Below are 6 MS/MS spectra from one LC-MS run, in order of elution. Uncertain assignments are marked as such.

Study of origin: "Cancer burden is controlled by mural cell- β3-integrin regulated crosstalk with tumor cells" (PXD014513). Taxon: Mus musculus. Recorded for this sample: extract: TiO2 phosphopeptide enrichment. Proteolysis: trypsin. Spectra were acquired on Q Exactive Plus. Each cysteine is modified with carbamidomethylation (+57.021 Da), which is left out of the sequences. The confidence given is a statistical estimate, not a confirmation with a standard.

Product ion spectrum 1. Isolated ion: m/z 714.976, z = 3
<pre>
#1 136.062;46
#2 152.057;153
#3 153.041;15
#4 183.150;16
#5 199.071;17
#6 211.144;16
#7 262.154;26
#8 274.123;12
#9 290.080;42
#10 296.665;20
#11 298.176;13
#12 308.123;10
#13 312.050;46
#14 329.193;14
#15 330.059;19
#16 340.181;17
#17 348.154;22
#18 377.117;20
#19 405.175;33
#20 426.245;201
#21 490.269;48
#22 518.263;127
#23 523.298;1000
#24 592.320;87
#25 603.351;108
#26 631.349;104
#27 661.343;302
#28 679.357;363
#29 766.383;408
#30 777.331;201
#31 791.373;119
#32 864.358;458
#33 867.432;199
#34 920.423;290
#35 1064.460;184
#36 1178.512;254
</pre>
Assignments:
329.193,y3
426.245,y4
523.298,y5
262.154,y5^2
777.331,y7
864.358,y8
211.144,b2
298.176,b3
518.263,b5
631.349,b6
791.373,b7
920.423,b8
1064.460,b10
1178.512,b11
592.320,y6-H3PO4
296.665,y6-H3PO4^2
679.357,y7-H3PO4
340.181,y7-H3PO4^2
766.383,y8-H3PO4
867.432,y9-H3PO4
183.150,a2
490.269,a5
603.351,a6
274.123,LC internal
290.080,CE internal
308.123,SYG internal
348.154,PSY internal
405.175,PSYG internal
Best hit: LPSYGLCESGNTSSS[Phospho]PPGPR - high
Modifications: phosphorylation on S15
Chemical formula: C86H136N25O35PS
Protein: Calcium-binding and coiled-coil domain-containing protein 1 (Calcoco1, Q8CGU1)
Protein positions: 549-568
Species: Mus musculus

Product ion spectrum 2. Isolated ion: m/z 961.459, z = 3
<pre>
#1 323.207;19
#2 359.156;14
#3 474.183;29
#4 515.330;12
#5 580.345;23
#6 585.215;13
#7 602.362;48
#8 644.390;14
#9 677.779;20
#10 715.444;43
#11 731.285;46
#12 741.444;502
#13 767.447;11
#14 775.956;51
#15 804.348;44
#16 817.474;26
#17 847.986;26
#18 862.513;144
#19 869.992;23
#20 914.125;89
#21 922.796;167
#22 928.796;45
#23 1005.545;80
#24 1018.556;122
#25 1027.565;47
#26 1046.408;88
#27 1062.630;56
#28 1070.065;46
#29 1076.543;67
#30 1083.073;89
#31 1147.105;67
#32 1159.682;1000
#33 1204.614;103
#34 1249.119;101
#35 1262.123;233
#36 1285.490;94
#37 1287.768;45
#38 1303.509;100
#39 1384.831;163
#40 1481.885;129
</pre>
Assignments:
515.330,y5
602.362,y6
715.444,y7
862.513,y8
1062.630,y10
1159.682,y11
580.345,y11^2
1287.768,y12
644.390,y12^2
1384.831,y13
1481.885,y14
741.444,y14^2
1076.543,y19^2
359.156,b3
474.183,b4
731.285,b6
1046.408,b8
775.956,y15-H3PO4^2
869.992,y17-H3PO4^2
1027.565,y19-H3PO4^2
585.215,b5-NH3
1303.509,b11-H3PO4
928.796,p-H3PO4^3
323.207,PPK internal
Best hit: DKDDQEWESTS[Phospho]PPKPTVFISGVIAR - fairly high
Modifications: phosphorylation on S11
Chemical formula: C124H193N32O45P
Protein: Death-associated protein 1 (Dap, Q91XC8)
Protein positions: 41-65
Species: Mus musculus

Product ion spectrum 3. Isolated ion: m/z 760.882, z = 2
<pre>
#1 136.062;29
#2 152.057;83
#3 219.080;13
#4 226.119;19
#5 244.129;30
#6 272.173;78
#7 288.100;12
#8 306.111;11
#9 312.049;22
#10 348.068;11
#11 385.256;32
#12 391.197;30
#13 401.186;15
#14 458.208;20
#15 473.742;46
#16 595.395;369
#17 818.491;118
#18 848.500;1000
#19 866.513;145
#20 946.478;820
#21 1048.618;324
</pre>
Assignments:
272.173,y2
385.256,y3
595.395,y5
946.478,y8
473.742,y8^2
244.129,b3
848.500,y8-H3PO4
1048.618,y10-H3PO4
226.119,b3-H2O
219.080,SM internal
288.100,SMS-H2O internal
306.111,SMS internal
Best hit: GVSMSLPSS[Phospho]PLLPR - medium; GVSMSLPS[Phospho]SPLLPR - very low
The peaks do not settle the modification site.
Protein: Protein TANC1 (Tanc1, Q0VGY8)
Protein positions: 56-69
Species: Mus musculus

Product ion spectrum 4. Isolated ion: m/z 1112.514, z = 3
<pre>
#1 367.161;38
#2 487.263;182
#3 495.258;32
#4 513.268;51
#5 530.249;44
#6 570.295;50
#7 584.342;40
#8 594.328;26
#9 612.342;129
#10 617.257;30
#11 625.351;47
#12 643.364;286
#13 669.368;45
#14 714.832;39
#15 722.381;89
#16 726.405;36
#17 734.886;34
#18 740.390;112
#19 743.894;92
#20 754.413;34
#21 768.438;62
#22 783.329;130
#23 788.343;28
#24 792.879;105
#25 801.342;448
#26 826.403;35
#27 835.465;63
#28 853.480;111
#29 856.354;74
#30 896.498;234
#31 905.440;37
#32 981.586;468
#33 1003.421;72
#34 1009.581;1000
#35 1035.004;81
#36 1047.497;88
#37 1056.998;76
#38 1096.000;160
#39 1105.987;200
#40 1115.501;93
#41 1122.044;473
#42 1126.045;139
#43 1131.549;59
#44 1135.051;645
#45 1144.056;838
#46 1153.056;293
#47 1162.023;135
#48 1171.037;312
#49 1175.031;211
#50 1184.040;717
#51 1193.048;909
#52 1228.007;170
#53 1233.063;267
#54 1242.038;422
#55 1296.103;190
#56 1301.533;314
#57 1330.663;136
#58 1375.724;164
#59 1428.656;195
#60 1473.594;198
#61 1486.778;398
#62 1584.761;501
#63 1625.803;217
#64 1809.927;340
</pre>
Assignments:
487.263,y5
856.354,y8
1003.421,y9
1428.656,y14
714.832,y14^2
612.342,b6
669.368,b7
768.438,b8
896.498,b9
1009.581,b10
1375.724,b14
570.295,y6-H3PO4
905.440,y9-H3PO4
1330.663,y14-H3PO4
594.328,b6-H2O
1809.927,b18-H3PO4
981.586,a10
367.161,PPGD internal
617.257,PPGDYS internal
Best hit: RVALGDGVQLPPGDYSTT[Phospho]PGGTLFSTT[Phospho]PGGTR - very low; RVALGDGVQLPPGDYS[Phospho]TTPGGTLFSTT[Phospho]PGGTR - very low; RVALGDGVQLPPGDYST[Phospho]TPGGTLFSTT[Phospho]PGGTR - very low; RVALGDGVQLPPGDYSTT[Phospho]PGGTLFS[Phospho]TTPGGTR - very low
The peaks do not settle the modification site.

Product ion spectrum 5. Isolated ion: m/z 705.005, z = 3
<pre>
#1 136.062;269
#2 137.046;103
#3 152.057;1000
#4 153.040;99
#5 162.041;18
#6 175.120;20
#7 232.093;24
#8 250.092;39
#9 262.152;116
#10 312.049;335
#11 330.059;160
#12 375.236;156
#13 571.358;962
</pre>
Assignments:
175.120,y1
262.152,y2
375.236,y3
571.358,y5
232.093,b3
Best hit: SGSIVELLAGGGSSCS[Phospho]PVLSR - low; SGSIVELLAGGGSS[Phospho]CSPVLSR - very low; SGSIVELLAGGGS[Phospho]SCSPVLSR - very low
The peaks do not settle the modification site.
Protein: Huntingtin (Htt, P42859)
Protein positions: 396-416
Species: Mus musculus

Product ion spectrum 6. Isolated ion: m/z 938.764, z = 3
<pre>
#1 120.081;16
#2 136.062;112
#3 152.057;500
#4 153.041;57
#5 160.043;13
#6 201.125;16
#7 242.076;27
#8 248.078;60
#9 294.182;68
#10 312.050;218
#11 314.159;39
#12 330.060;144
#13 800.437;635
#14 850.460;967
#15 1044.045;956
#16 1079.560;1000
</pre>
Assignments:
294.182,y2
850.460,y15^2
1044.045,y18^2
1079.560,y19^2
201.125,TV internal
120.081,imm F
Best hit: TTS[Phospho]GDDACNLTSFRPATLTVANFFK - very low; TT[Phospho]SGDDACNLTSFRPATLTVANFFK - very low; T[Phospho]TSGDDACNLTSFRPATLTVANFFK - very low
The peaks do not settle the modification site.